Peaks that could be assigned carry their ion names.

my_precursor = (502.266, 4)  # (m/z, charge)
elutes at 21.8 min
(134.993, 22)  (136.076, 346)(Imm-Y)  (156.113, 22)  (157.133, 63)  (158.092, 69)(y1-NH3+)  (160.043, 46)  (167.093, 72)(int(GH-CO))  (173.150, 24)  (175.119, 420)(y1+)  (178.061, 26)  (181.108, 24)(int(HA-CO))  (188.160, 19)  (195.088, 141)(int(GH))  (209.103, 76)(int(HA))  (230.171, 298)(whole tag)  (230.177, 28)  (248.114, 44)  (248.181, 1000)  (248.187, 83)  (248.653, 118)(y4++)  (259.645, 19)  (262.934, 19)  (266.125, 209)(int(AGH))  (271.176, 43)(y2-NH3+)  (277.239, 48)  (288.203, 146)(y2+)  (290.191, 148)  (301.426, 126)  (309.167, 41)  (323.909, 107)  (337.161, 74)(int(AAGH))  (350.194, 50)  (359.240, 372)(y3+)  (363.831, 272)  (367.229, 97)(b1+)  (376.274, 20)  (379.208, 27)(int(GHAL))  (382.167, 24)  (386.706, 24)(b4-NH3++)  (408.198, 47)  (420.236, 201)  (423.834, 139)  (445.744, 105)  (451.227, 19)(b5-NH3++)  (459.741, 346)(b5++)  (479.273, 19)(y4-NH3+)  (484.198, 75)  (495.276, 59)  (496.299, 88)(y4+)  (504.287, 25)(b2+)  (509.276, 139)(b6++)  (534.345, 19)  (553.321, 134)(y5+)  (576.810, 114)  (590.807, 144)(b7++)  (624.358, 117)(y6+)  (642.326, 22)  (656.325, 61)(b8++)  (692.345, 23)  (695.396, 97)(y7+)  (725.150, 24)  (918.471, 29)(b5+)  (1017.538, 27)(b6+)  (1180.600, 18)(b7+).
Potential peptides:
1. [+229.1629]-HHREEVYMAAGHALR | 99%
Modified residues: a TMT 6/10/11-plex tag on the N-terminus; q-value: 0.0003; Observed mass: 2005.035 Da; Order not shown by the fragments: R3-E5

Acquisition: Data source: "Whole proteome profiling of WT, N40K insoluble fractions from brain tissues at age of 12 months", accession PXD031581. Sample from Mus musculus. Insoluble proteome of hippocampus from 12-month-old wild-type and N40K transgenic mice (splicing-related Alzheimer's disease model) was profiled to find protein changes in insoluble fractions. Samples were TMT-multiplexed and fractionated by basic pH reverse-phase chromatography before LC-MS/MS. Experimental condition: run type: fraction series; material: hippocampus; time: 12 months of age; extract: RIPA-insoluble fraction (8 M urea, 2% SDS); tmt mix: wild type and N40K transgenic; fraction: 34. The peptides result from digestion with trypsin. Recorded with HCD fragmentation (instrument: Q Exactive HF).